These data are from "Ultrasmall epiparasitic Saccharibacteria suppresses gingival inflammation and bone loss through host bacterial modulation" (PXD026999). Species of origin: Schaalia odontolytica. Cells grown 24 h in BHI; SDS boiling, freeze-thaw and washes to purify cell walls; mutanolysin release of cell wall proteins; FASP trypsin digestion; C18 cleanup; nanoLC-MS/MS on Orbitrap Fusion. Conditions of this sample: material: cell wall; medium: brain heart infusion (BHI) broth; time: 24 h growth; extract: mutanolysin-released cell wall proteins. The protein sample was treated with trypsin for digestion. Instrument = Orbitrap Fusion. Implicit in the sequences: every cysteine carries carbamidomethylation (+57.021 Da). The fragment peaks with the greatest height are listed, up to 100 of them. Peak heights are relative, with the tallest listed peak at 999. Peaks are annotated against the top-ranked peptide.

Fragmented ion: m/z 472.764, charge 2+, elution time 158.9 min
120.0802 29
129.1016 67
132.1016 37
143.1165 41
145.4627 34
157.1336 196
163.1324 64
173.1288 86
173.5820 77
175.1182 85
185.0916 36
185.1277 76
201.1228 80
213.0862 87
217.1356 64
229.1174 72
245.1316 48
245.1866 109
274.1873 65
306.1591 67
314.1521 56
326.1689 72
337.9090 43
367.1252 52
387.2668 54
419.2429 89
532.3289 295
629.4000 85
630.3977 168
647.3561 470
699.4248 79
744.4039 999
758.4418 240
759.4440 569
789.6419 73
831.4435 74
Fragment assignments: 175.1182 y1; 306.1591 y2; 419.2429 y3; 532.3289 y4; 647.3561 y5; 744.4039 y6; 831.4435 y7; 201.1228 b2; 173.1288 a2; 185.0916 internal SP; 213.0862 internal PD; 217.1356 internal LM-CO; 229.1174 internal DL; 245.1316 internal LM; 326.1689 internal PDL
Leading candidate: LSPDLLMR
Conf.: high
Modified residues: none | Intensity explained: 54% | Backbone bonds with an ion: 7 of 7 | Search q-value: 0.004 | Neutral mass: 943.513 Da | Order not shown by the fragments: none